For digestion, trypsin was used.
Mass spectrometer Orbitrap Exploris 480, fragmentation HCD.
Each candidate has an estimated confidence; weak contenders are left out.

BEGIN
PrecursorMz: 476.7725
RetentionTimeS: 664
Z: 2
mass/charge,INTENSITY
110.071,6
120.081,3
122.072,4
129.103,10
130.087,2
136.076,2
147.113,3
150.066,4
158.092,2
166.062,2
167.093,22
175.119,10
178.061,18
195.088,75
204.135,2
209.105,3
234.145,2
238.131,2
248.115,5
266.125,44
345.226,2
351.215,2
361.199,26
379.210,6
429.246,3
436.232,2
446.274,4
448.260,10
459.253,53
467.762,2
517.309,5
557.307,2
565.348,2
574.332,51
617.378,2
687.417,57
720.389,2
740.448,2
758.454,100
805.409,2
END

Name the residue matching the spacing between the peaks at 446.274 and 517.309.
Gap 71.035: alanine (A), residue mass 71.037.

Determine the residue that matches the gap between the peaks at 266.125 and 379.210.
gap=113.085; residue=leucine or isoleucine (L/I); residue mass=113.084

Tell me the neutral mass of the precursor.
(m/z − 1.00728) × 2 = 951.530 Da.

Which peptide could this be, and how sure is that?
GHALGATGIR, 0.99

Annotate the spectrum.
110.071: H immonium; 158.092: y1-NH3; 167.093: a2; 175.119: y1; 195.088: b2; 209.105: internal-HA; 238.131: a3; 248.115: b3-H2O; 266.125: b3; 345.226: y3; 351.215: a4; 361.199: b4-H2O; 379.210: b4; 429.246: y4-NH3; 436.232: b5; 446.274: y4; 448.260: y9 2+; 467.762: precursor-H2O 2+; 517.309: y5; 557.307: y6-NH3; 574.332: y6; 687.417: y7; 740.448: y8-H2O; 758.454: y8